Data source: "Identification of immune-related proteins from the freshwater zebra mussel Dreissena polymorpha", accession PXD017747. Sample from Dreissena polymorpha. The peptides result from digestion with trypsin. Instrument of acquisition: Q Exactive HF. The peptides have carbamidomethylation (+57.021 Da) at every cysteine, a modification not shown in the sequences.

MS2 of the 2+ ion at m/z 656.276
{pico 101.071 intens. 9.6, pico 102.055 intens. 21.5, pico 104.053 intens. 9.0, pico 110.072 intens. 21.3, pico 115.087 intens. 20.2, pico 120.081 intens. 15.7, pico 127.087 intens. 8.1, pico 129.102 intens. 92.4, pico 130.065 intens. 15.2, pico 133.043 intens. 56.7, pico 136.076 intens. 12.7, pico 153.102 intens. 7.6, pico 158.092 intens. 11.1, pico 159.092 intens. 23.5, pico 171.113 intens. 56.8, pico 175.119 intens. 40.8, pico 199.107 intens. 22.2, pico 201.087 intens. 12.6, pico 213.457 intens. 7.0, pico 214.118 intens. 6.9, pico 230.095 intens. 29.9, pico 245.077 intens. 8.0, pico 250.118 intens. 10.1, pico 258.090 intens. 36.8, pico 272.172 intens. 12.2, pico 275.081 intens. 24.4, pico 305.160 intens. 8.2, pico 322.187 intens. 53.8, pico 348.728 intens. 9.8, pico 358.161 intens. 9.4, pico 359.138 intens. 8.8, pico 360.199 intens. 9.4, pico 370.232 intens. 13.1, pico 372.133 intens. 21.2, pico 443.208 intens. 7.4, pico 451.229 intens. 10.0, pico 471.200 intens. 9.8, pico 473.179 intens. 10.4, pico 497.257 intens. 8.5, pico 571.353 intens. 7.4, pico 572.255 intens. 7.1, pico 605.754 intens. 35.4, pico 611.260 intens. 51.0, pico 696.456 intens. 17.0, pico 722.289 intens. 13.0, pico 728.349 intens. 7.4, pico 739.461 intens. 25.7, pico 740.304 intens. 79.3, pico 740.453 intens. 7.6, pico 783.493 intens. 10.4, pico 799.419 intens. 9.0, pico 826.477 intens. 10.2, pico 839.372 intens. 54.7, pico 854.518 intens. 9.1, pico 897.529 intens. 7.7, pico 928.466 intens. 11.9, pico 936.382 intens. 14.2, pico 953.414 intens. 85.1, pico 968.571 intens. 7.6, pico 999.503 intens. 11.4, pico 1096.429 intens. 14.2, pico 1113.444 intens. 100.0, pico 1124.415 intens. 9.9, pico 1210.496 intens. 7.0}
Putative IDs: {"TPCNVECEFR": "99%"}
PTMs: only the fixed ones | Chemical formula: C53H82N16O19S2 | Monoisotopic mass: 1310.5384 Da | Explained intensity: 64% | Cleavages seen: 9 of 9 | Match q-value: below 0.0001 | Protein: Integrin alpha-2 domain-containing protein (DPMN_058602, A0A9D4C2H5) | Species: Dreissena polymorpha | Neutral mass: 1310.537 Da | Residues the ladder does not order: none
Fragment matches:
* 175.119 = y1
* 322.187 = y2
* 451.229 = y3
* 611.260 = y4
* 740.304 = y5
* 839.372 = y6
* 953.414 = y7
* 1113.444 = y8
* 1210.496 = y9
* 605.754 = y9 2+
* 199.107 = b2
* 359.138 = b3
* 473.179 = b4
* 572.255 = b5
* 158.092 = y1-NH3
* 305.160 = y2-NH3
* 722.289 = y5-H2O
* 936.382 = y7-NH3
* 171.113 = a2
* 214.118 = int NV
* 230.095 = int PC-CO
* 258.090 = int PC
* 275.081 = int CN
* 372.133 = int PCN
* 471.200 = int PCNV
* 102.055 = E immonium
* 120.081 = F immonium
* 133.043 = C(cam) immonium